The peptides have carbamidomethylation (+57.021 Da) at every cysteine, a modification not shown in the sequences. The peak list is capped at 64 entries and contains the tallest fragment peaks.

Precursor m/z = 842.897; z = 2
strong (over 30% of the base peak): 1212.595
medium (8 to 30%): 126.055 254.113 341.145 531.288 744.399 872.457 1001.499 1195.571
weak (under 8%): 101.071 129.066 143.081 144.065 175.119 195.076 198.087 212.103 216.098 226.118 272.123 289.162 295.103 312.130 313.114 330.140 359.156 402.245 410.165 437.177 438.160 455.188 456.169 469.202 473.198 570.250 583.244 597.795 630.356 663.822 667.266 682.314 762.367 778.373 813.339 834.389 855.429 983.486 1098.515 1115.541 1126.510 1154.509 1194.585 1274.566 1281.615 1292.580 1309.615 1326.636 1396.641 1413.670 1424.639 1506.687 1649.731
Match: (ac)-TQSNPNEQNVELNR
Estimated confidence: 99%
Mods: acetylation on the N-terminus
Elemental formula: C67H109N23O28
Calculated monoisotopic mass: 1683.7812 Da
Share of listed intensity explained: 89%
Bond coverage: 13 of 13
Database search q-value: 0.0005
Source protein: Photosystem II reaction center protein L (psbL, P60145)
Residues: 2-15
Stretches of unproven order: none
Peak annotations:
* 101.071 = imm(Q)
* 144.065 = b1
* 175.119 = y1
* 198.087 = int(QS-H2O)
* 212.103 = int(NP)
* 216.098 = int(QS)
* 254.113 = b2-H2O
* 272.123 = b2
* 289.162 = y2
* 312.130 = int(QSN-H2O)
* 330.140 = int(QSN)
* 341.145 = b3-H2O
* 359.156 = b3
* 402.245 = y3
* 455.188 = b4-H2O
* 456.169 = b4-NH3
* 469.202 = int(PNEQ)
* 473.198 = b4
* 531.288 = y4
* 570.250 = b5
* 583.244 = int(PNEQN)
* 597.795 = y10-H2O^2
* 630.356 = y5
* 663.822 = y11^2
* 667.266 = b6-NH3
* 682.314 = int(PNEQNV)
* 744.399 = y6
* 762.367 = y13-H2O^2
* 813.339 = b7
* 834.389 = prec-NH3^2
* 855.429 = y7-NH3
* 872.457 = y7
* 983.486 = y8-H2O
* 1001.499 = y8
* 1098.515 = y9-NH3
* 1115.541 = y9
* 1126.510 = a10
* 1154.509 = b10
* 1194.585 = y10-H2O
* 1195.571 = y10-NH3
* 1212.595 = y10
* 1309.615 = y11-NH3
* 1326.636 = y11
* 1396.641 = b12
* 1413.670 = y12

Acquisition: Sample species: Nicotiana benthamiana. Sample conditions: material: leaf nuclear fractions and isolated Cajal bodies; extract: fluorescence-activated sorted nuclei and particles, crosslink reversed; method: label-free, Orbitrap Exploris 480, top20 HCD; pooled peak list. Protease used: trypsin. The peak lists were processed by MaxQuant, which moves fragments of known charge to their 1+ m/z.